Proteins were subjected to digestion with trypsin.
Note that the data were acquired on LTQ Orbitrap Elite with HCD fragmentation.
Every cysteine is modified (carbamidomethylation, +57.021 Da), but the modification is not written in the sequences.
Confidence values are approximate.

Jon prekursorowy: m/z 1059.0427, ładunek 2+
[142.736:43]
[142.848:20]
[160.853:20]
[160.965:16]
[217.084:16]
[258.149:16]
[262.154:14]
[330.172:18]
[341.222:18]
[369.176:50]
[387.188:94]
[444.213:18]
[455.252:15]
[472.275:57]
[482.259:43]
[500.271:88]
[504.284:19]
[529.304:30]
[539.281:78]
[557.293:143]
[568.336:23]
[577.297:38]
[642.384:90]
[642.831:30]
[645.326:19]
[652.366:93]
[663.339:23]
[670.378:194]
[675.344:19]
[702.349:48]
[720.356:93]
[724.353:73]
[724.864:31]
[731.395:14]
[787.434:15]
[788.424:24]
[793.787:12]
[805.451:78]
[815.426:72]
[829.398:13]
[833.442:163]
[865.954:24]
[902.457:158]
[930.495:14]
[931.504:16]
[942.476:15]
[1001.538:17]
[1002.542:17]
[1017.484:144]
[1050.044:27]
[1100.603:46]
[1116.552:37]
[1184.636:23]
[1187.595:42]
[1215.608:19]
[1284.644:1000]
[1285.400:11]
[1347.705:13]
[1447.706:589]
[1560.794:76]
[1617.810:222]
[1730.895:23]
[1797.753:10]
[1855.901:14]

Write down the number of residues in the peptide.
It has 19 residues.

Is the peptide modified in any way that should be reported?
Yes, this peptide has succinylation on K17.

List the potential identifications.
GISELGIYPAVDPLDSK[+100.0160]SR, confident

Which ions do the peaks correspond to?
217.084 int. SE | 258.149 b3 | 262.154 y2 | 369.176 b4-H2O | 387.188 b4 | 472.275 a5 | 482.259 b5-H2O | 500.271 b5 | 539.281 b6-H2O | 557.293 b6 | 577.297 y4 | 642.384 a7 | 642.831 y11++ | 652.366 b7-H2O | 670.378 b7 | 724.353 y12++ | 805.451 a8 | 815.426 b8-H2O | 833.442 b8 | 865.954 y15++ | 902.457 y7 | 930.495 b9 | 931.504 b9 M+1 | 1001.538 b10 | 1002.542 b10 M+1 | 1017.484 y8 | 1050.044 parent-H2O++ | 1100.603 b11 | 1116.552 y9 | 1187.595 y10 | 1284.644 y11 | 1447.706 y12 | 1560.794 y13 | 1617.810 y14 | 1730.895 y15

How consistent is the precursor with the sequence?
Error +1.0 ppm vs. calculated m/z 1059.0417.

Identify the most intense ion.
m/z 1284.644 is due to y11, that is, the last 11 residues (PAVDPLDSKSR), charge 1+.

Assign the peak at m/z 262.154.
m/z 262.154, ion y2, the last 2 residues (SR), charge 1+.